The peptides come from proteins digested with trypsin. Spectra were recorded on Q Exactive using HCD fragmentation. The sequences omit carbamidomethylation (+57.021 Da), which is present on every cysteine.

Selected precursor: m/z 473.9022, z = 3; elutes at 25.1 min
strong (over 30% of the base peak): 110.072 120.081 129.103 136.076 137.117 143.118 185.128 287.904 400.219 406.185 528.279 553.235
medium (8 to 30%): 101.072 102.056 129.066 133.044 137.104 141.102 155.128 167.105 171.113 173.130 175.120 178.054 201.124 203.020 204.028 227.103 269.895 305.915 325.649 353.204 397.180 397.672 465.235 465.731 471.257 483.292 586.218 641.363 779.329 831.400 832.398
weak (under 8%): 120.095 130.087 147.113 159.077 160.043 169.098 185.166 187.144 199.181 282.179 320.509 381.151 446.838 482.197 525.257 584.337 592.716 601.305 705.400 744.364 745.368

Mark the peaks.
185.128 y1+ | 400.219 y4+ | 471.257 y5+ | 528.279 y6+ | 641.363 y7+ | 482.197 b5+ | 553.235 b6+ | 325.649 b7++ | 779.329 b8+ | 381.151 int(HDGA) | 102.056 E immonium | 110.072 H immonium

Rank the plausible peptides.
#1 ATHDGAPELGAGGTR(+10) (99%)

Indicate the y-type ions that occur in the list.
y1, y4, y5, y6 and y7.

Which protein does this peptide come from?
Haloacid dehalogenase-like hydrolase domain-containing 5 (HDHD5, Q9BXW7, Homo sapiens), residues 332 to 346.

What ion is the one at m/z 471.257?
That peak, m/z 471.257, is y5+: the last 5 residues (AGGTR), charge 1+.